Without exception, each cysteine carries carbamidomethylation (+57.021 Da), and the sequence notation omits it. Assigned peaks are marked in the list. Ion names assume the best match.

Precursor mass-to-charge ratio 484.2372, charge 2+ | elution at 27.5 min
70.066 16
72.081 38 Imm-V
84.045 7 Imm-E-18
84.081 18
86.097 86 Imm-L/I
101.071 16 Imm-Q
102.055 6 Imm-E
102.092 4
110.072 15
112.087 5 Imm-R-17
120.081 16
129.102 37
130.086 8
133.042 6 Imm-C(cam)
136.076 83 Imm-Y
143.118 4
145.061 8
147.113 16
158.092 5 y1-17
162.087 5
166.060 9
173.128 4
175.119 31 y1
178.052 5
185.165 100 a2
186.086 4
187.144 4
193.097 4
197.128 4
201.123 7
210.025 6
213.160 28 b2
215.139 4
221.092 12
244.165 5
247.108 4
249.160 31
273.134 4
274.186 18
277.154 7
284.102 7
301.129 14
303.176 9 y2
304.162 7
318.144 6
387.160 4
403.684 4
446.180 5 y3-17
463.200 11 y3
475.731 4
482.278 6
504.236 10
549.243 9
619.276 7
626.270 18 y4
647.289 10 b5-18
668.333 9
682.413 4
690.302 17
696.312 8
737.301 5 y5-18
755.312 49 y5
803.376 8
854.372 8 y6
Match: LVEYCQR [99%]
Mods: only the fixed ones | Formula: C41H66N12O13S | Share of listed intensity explained: 57% | Cleavages seen: 6 of 6 | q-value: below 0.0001 | Residues the ladder does not order: none

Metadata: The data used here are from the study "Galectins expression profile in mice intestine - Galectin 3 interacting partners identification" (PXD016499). The specimen is from Mus musculus. The sample: strain: C57BL/6; material: jejunum enterocytes. Protease: trypsin. Precursor fragmentation: HCD.